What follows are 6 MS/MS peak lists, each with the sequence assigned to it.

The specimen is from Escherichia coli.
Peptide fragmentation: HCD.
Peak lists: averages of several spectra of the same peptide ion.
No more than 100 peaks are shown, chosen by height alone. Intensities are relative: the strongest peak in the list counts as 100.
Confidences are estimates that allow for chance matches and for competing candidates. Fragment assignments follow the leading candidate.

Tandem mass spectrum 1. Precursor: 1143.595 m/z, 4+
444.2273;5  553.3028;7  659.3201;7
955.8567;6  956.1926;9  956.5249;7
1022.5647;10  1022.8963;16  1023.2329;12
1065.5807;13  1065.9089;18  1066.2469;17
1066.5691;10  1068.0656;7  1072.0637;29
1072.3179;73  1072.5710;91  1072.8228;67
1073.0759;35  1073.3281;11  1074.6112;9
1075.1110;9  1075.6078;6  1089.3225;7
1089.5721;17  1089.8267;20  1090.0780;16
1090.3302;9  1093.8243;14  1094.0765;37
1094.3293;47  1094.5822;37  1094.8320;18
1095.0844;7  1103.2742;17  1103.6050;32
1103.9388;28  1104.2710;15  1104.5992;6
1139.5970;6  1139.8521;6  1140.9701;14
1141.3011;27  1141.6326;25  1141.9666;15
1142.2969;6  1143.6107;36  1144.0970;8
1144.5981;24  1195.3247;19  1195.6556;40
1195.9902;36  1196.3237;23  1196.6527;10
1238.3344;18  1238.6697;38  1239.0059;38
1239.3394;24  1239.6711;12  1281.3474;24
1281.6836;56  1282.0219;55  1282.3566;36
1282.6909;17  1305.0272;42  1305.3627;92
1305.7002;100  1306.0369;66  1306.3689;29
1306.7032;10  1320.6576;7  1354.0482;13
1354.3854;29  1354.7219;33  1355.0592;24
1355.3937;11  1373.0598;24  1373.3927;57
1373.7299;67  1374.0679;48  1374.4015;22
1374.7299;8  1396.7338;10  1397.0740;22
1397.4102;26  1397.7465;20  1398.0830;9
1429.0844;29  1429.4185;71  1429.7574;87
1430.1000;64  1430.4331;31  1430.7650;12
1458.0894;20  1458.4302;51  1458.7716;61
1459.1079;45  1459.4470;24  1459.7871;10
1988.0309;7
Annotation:
* 444.2273 = int PAGFA
* 659.3201 = b(7)
* 955.8567 = y(25) 3+
* 956.1926 = y(25) 3+ isotope
* 956.5249 = y(25) 3+ 2nd isotope
* 1022.5647 = y(27) 3+
* 1022.8963 = y(27) 3+ isotope
* 1023.2329 = y(27) 3+ 2nd isotope
* 1065.5807 = y(28) 3+
* 1065.9089 = y(28) 3+ isotope
* 1066.2469 = y(28) 3+ 2nd isotope
* 1066.5691 = y(28) 3+ 3rd isotope
* 1072.0637 = y(38) 4+
* 1072.3179 = y(38) 4+ isotope
* 1072.5710 = y(38) 4+ 2nd isotope
* 1072.8228 = y(38) 4+ 3rd isotope
* 1074.6112 = y(20) 2+
* 1075.1110 = y(20) 2+ isotope
* 1075.6078 = y(20) 2+ 2nd isotope
* 1093.8243 = y(39) 4+
* 1094.0765 = y(39) 4+ isotope
* 1094.3293 = y(39) 4+ 2nd isotope
* 1094.5822 = y(39) 4+ 3rd isotope
* 1103.2742 = y(29) 3+
* 1103.6050 = y(29) 3+ isotope
* 1103.9388 = y(29) 3+ 2nd isotope
* 1104.2710 = y(29) 3+ 3rd isotope
* 1140.9701 = y(30) 3+
* 1141.3011 = y(30) 3+ isotope
* 1141.6326 = y(30) 3+ 2nd isotope
* 1141.9666 = y(30) 3+ 3rd isotope
* 1143.6107 = precursor 4+
* 1195.3247 = y(31) 3+
* 1195.6556 = y(31) 3+ isotope
* 1195.9902 = y(31) 3+ 2nd isotope
* 1196.3237 = y(31) 3+ 3rd isotope
* 1238.3344 = y(32) 3+
* 1238.6697 = y(32) 3+ isotope
* 1239.0059 = y(32) 3+ 2nd isotope
* 1239.3394 = y(32) 3+ 3rd isotope
* 1281.3474 = y(33) 3+
* 1281.6836 = y(33) 3+ isotope
* 1282.0219 = y(33) 3+ 2nd isotope
* 1282.3566 = y(33) 3+ 3rd isotope
* 1305.0272 = y(34) 3+
* 1305.3627 = y(34) 3+ isotope
* 1305.7002 = y(34) 3+ 2nd isotope
* 1306.0369 = y(34) 3+ 3rd isotope
* 1354.0482 = y(35) 3+
* 1354.3854 = y(35) 3+ isotope
* 1354.7219 = y(35) 3+ 2nd isotope
* 1355.0592 = y(35) 3+ 3rd isotope
* 1373.0598 = y(36) 3+
* 1373.3927 = y(36) 3+ isotope
* 1373.7299 = y(36) 3+ 2nd isotope
* 1374.0679 = y(36) 3+ 3rd isotope
* 1396.7338 = y(37) 3+
* 1397.0740 = y(37) 3+ isotope
* 1397.4102 = y(37) 3+ 2nd isotope
* 1397.7465 = y(37) 3+ 3rd isotope
* 1429.0844 = y(38) 3+
* 1429.4185 = y(38) 3+ isotope
* 1429.7574 = y(38) 3+ 2nd isotope
* 1430.1000 = y(38) 3+ 3rd isotope
* 1458.0894 = y(39) 3+
* 1458.4302 = y(39) 3+ isotope
* 1458.7716 = y(39) 3+ 2nd isotope
* 1459.1079 = y(39) 3+ 3rd isotope
ID: AQSPAGFAEEYIIESIWNNRFPPGTILPAERELSELIGVTR (good)
Molecular formula: C207H320N54O63
Bond coverage: 15 of 40
Order taken from the database: A1-Q2, S15-I16, W17-F21, P22-R41

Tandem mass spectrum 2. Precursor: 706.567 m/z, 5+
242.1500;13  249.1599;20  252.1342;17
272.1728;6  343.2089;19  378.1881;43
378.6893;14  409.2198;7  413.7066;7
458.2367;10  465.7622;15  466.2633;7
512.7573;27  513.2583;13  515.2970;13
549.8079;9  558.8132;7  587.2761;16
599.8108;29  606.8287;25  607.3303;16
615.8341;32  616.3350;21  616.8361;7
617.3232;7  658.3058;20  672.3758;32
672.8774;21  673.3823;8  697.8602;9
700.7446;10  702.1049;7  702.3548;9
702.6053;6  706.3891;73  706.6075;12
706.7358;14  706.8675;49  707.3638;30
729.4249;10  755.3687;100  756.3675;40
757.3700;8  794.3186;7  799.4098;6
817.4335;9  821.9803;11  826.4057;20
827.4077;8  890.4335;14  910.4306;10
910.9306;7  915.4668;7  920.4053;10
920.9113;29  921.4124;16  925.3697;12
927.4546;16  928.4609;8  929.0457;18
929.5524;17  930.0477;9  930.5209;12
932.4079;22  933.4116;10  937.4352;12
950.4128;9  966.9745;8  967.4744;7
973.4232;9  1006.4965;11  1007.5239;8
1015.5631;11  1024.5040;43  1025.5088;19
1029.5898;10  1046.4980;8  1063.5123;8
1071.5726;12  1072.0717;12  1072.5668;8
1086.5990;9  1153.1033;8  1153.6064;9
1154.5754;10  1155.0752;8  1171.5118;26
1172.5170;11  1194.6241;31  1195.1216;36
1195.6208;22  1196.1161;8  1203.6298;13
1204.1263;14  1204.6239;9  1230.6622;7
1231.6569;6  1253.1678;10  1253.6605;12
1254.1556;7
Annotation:
* 272.1728 = y(2)
* 378.1881 = y(7) 2+
* 378.6893 = y(7) 2+ isotope
* 409.2198 = b(8) 2+
* 413.7066 = y(8) 2+
* 458.2367 = y(4)
* 465.7622 = b(9) 2+
* 466.2633 = b(9) 2+ isotope
* 512.7573 = y(10) 2+
* 513.2583 = y(10) 2+ isotope
* 515.2970 = b(10) 2+
* 549.8079 = b(11)-H2O 2+
* 558.8132 = b(11) 2+
* 587.2761 = y(5)
* 606.8287 = b(12)-H2O 2+
* 607.3303 = b(12)-H2O 2+ isotope
* 615.8341 = b(12) 2+
* 616.3350 = b(12) 2+ isotope
* 616.8361 = b(12) 2+ 2nd isotope
* 617.3232 = b(6)
* 672.3758 = b(13) 2+
* 672.8774 = b(13) 2+ isotope
* 673.3823 = b(13) 2+ 2nd isotope
* 755.3687 = y(7)
* 756.3675 = y(7) isotope
* 757.3700 = y(7) 2nd isotope
* 817.4335 = b(8)
* 826.4057 = y(8)
* 827.4077 = y(8) isotope
* 910.4306 = y(9)-NH3
* 927.4546 = y(9)
* 928.4609 = y(9) isotope
* 930.5209 = b(9)
* 1006.4965 = y(10)-H2O
* 1024.5040 = y(10)
* 1025.5088 = y(10) isotope
* 1029.5898 = b(10)
* 1071.5726 = b(20) 2+
* 1072.0717 = b(20) 2+ isotope
* 1072.5668 = b(20) 2+ 2nd isotope
* 1153.1033 = b(21) 2+
* 1153.6064 = b(21) 2+ isotope
* 1194.6241 = b(22)-H2O 2+
* 1195.1216 = b(22)-H2O 2+ isotope
* 1195.6208 = b(22)-H2O 2+ 2nd isotope
* 1196.1161 = b(22)-H2O 2+ 3rd isotope
* 1203.6298 = b(22) 2+
* 1204.1263 = b(22) 2+ isotope
* 1204.6239 = b(22) 2+ 2nd isotope
* 1230.6622 = b(12)
* 1231.6569 = b(12) isotope
* 1253.1678 = b(23) 2+
* 1253.6605 = b(23) 2+ isotope
* 1254.1556 = b(23) 2+ 2nd isotope
ID: AVTAHHTVLVSNIIGVERN[Deamidated]EYTVPTAPAEDAPR (firm)
Molecular formula: C154H246N44O51
Bond coverage: 17 of 32
Order taken from the database: A1-H6, T7-V8, I14-E20, P27-A28, D30-A31, P32-R33

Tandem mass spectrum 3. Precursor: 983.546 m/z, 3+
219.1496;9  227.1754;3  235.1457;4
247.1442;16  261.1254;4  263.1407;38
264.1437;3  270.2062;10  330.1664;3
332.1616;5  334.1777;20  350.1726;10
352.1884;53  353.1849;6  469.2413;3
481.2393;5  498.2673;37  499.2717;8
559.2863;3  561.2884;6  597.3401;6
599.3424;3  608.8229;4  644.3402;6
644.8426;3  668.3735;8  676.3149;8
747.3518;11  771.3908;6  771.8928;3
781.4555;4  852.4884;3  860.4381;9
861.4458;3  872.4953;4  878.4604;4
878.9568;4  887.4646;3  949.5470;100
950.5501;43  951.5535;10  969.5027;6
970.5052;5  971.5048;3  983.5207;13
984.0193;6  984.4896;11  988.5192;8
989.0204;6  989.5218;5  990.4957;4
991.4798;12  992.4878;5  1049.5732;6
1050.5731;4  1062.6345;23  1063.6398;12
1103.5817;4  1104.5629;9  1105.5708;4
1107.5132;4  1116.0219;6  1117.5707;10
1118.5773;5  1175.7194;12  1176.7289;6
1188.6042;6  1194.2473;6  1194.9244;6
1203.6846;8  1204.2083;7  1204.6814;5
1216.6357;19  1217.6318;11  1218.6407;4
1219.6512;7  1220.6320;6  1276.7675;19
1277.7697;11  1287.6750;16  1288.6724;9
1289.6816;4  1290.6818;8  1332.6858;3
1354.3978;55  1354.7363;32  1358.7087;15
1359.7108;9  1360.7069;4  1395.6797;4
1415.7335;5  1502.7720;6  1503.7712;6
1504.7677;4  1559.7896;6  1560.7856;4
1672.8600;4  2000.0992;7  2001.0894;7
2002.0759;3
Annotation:
* 227.1754 = int LL
* 330.1664 = int SLE
* 481.2393 = y(4)-NH3
* 498.2673 = y(4)
* 499.2717 = y(4) isotope
* 559.2863 = b(10) 2+
* 597.3401 = y(5)
* 608.8229 = b(11) 2+
* 644.3402 = b(12) 2+
* 644.8426 = b(12) 2+ isotope
* 668.3735 = y(6)
* 771.3908 = b(16)-H2O 2+
* 771.8928 = b(16)-H2O 2+ isotope
* 781.4555 = y(7)
* 852.4884 = y(8)
* 872.4953 = b(8)
* 878.4604 = b(18)-H2O 2+
* 878.9568 = b(18)-H2O 2+ isotope
* 887.4646 = b(18) 2+
* 949.5470 = y(9)
* 950.5501 = y(9) isotope
* 951.5535 = y(9) 2nd isotope
* 969.5027 = b(9)-NH3
* 970.5052 = b(9)-NH3 isotope
* 971.5048 = b(9)-NH3 2nd isotope
* 1062.6345 = y(10)
* 1063.6398 = y(10) isotope
* 1117.5707 = b(10)
* 1118.5773 = b(10) isotope
* 1175.7194 = y(11)
* 1176.7289 = y(11) isotope
* 1216.6357 = b(11)
* 1217.6318 = b(11) isotope
* 1218.6407 = b(11) 2nd isotope
* 1276.7675 = y(12)
* 1277.7697 = y(12) isotope
* 1287.6750 = b(12)
* 1288.6724 = b(12) isotope
* 1289.6816 = b(12) 2nd isotope
* 1358.7087 = b(13)
* 1359.7108 = b(13) isotope
* 1360.7069 = b(13) 2nd isotope
* 1415.7335 = b(14)
* 1502.7720 = b(15)
* 1503.7712 = b(15) isotope
* 1504.7677 = b(15) 2nd isotope
* 1559.7896 = b(16)
* 1560.7856 = b(16) isotope
* 1672.8600 = b(17)
* 2000.0992 = b(20)
* 2001.0894 = b(20) isotope
* 2002.0759 = b(20) 2nd isotope
ID: ATSLETLRNMVAAGSGITLLPALAVPPER (firm)
Molecular formula: C129H222N36O40S
Bond coverage: 17 of 28
Order taken from the database: A1-R8, N9-M10, P26-R29

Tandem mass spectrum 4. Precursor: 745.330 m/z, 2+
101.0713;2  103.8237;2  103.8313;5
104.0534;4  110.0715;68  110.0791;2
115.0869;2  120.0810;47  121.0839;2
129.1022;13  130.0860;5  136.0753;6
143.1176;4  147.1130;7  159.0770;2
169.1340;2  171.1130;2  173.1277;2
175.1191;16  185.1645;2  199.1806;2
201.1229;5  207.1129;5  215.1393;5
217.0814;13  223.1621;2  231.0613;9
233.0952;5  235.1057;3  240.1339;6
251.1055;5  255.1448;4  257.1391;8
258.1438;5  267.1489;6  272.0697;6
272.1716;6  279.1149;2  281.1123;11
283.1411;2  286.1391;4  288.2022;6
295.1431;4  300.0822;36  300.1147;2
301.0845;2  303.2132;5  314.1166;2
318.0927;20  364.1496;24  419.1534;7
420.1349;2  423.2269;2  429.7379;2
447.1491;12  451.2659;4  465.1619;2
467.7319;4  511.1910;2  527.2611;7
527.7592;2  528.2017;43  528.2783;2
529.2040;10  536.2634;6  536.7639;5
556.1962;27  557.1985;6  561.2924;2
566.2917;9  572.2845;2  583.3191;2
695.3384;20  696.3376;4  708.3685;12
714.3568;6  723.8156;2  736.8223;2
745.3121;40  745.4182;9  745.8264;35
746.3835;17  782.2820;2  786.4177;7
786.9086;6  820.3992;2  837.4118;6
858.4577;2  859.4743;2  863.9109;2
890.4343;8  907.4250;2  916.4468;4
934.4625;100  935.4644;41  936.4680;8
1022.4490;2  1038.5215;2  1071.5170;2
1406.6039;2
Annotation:
* 101.0713 = Q immonium
* 110.0715 = H immonium
* 120.0810 = F immonium
* 121.0839 = F immonium isotope
* 175.1191 = y(1)
* 255.1448 = y(2)-NH3
* 272.0697 = b(2)
* 272.1716 = y(2)
* 286.1391 = int STP
* 467.7319 = y(8) 2+
* 527.2611 = y(9)-H2O 2+
* 527.7592 = y(9)-H2O 2+ isotope
* 528.2017 = a(4)
* 529.2040 = a(4) isotope
* 536.2634 = y(9) 2+
* 536.7639 = y(9) 2+ isotope
* 556.1962 = b(4)
* 557.1985 = b(4) isotope
* 561.2924 = y(5)
* 708.3685 = y(6)
* 736.8223 = precursor-NH3 2+
* 782.2820 = b(6)
* 837.4118 = y(7)
* 916.4468 = y(8)-H2O
* 934.4625 = y(8)
* 935.4644 = y(8) isotope
* 936.4680 = y(8) 2nd isotope
* 1071.5170 = y(9)
ID: C[Pyro-carbamidomethyl]QFHPEFTSTPR (firm)
Bond coverage: 8 of 11
Order taken from the database: C1-Q2, T8-T10

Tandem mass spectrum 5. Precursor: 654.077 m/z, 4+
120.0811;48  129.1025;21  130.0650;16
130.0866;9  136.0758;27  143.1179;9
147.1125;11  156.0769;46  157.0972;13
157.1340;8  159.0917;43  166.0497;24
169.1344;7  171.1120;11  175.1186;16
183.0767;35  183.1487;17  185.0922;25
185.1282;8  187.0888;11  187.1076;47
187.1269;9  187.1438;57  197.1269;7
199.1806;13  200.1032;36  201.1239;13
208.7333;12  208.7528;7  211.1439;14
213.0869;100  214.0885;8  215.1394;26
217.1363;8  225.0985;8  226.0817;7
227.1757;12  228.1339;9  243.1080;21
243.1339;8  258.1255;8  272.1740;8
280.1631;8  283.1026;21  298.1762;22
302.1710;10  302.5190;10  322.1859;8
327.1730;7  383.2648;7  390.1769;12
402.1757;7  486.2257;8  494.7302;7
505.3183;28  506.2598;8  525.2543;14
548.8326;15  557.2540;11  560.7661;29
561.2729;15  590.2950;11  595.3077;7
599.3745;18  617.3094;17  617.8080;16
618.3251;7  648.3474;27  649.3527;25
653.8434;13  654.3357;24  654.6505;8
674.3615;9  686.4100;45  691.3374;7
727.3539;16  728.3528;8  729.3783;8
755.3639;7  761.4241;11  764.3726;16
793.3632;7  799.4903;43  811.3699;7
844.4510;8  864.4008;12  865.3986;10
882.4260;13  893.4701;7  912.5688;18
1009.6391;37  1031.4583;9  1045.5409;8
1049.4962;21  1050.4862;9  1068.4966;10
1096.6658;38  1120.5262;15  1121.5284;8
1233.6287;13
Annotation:
* 120.0811 = F immonium
* 156.0769 = y(1)
* 159.0917 = W immonium
* 183.0767 = b(2)-NH3
* 200.1032 = b(2)
* 225.0985 = y(2)-H2O
* 243.1080 = y(2)
* 390.1769 = y(3)
* 486.2257 = int PTASE
* 557.2540 = int PTASEA
* 560.7661 = y(11) 2+
* 561.2729 = y(11) 2+ isotope
* 590.2950 = y(5)
* 595.3077 = int PDLPTA
* 617.3094 = y(12) 2+
* 617.8080 = y(12) 2+ isotope
* 727.3539 = y(6)
* 728.3528 = y(6) isotope
* 864.4008 = y(7)
* 865.3986 = y(7) isotope
* 1049.4962 = y(10)
* 1050.4862 = y(10) isotope
* 1120.5262 = y(11)
* 1121.5284 = y(11) isotope
* 1233.6287 = y(12)
ID: AQPDLPTASEAWILAGGAHHTVFSH (firm)
Molecular formula: C118H173N33O35
Bond coverage: 10 of 24
Order taken from the database: A1-Q2, P3-I13, G16-A18, T21-V22

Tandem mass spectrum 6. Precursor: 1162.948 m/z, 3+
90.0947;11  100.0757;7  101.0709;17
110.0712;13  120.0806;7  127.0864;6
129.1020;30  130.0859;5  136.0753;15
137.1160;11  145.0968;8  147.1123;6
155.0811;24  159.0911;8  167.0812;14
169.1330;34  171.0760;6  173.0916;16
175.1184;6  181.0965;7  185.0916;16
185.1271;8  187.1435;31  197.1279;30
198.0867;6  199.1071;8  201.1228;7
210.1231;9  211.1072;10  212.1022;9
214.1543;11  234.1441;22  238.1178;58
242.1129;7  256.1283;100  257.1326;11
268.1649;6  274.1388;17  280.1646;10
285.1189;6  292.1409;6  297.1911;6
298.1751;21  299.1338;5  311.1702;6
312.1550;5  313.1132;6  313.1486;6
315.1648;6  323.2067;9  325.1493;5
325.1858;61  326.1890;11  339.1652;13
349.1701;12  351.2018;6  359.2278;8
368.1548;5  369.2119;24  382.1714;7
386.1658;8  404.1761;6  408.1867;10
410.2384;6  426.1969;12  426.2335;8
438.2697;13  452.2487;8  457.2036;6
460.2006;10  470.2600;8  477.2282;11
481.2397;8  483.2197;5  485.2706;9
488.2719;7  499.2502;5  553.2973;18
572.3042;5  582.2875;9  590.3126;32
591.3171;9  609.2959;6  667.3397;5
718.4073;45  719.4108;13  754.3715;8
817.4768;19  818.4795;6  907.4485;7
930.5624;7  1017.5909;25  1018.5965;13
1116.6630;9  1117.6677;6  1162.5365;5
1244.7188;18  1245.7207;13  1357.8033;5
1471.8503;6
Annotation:
* 101.0709 = Q immonium
* 129.1020 = y(1)-H2O
* 130.0859 = y(1)-NH3
* 145.0968 = a(2)
* 147.1123 = y(1)
* 155.0811 = b(2)-H2O
* 173.0916 = b(2)
* 234.1441 = y(2)
* 256.1283 = b(3)-H2O
* 257.1326 = b(3)-H2O isotope
* 274.1388 = b(3)
* 280.1646 = int TPV-H2O
* 298.1751 = int TPV
* 313.1486 = int GGTP
* 315.1648 = int GAVS
* 325.1858 = int PVQ
* 326.1890 = int PVQ isotope
* 349.1701 = y(3)
* 369.2119 = b(4)-H2O
* 426.2335 = int TPVQ
* 438.2697 = int PVQI
* 460.2006 = y(4)-NH3
* 470.2600 = b(5)-H2O
* 477.2282 = y(4)
* 485.2706 = int KLQD
* 488.2719 = b(5)
* 553.2973 = int PVQID
* 572.3042 = y(5)-H2O
* 590.3126 = y(5)
* 591.3171 = y(5) isotope
* 667.3397 = int PVQIDN
* 718.4073 = y(6)
* 719.4108 = y(6) isotope
* 817.4768 = y(7)
* 818.4795 = y(7) isotope
* 930.5624 = y(8)
* 1017.5909 = y(9)
* 1018.5965 = y(9) isotope
* 1116.6630 = y(10)
* 1117.6677 = y(10) isotope
* 1244.7188 = y(12)
* 1245.7207 = y(12) isotope
* 1357.8033 = y(13)
* 1471.8503 = y(14)
ID: ATTITSGGTPVQIDNTAGSATANLGAVSLVKLQDSK (good)
Molecular formula: C147H252N42O55
Bond coverage: 16 of 35
Order taken from the database: A1-T2, I4-T5, S6-A22, G25-A26